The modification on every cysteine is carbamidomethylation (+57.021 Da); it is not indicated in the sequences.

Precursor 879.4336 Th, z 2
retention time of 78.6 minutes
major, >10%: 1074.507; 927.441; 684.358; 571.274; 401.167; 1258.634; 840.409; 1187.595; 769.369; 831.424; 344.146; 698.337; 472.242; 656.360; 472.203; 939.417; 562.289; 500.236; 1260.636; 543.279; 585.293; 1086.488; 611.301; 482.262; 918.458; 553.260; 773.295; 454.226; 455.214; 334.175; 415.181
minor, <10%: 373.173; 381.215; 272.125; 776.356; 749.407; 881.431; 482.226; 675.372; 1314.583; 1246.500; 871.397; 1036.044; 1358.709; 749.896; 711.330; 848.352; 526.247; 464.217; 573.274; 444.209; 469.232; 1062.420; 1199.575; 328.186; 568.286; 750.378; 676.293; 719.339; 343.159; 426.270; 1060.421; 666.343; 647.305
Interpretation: GVDEVAIFSAASETFSK
Probability correct: 99%
Chemical formula: C78H120N18O28
Calculated mass: 1756.8519 Da
Share of listed intensity explained: 73%
Bonds covered: 12 of 16
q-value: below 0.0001
Stretches of unproven order: G1-D3, F15-K17
Peaks accounted for:
1074.507: y10
927.441: y9
684.358: b7
571.274: b6
401.167: b4
1258.634: y12
840.409: y8
1187.595: y11
769.369: y7
831.424: b8
344.146: internal-VDE
698.337: y6
472.242: a5
656.360: a7
500.236: b5
543.279: a6
585.293: y11-18(2+)
611.301: y5
482.262: y4
918.458: b9
553.260: b6-18
455.214: y9-18(2+)
415.181: internal-DEVA
373.173: a4
381.215: y3
272.125: b3
482.226: b5-18
666.343: b7-18

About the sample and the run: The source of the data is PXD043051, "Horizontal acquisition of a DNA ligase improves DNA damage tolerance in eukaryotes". Species of origin: Adineta vaga. Experimental condition: material: whole animal soluble protein extract. Digestion of the proteins employed trypsin. Tandem mass spectra were obtained on timsTOF Pro.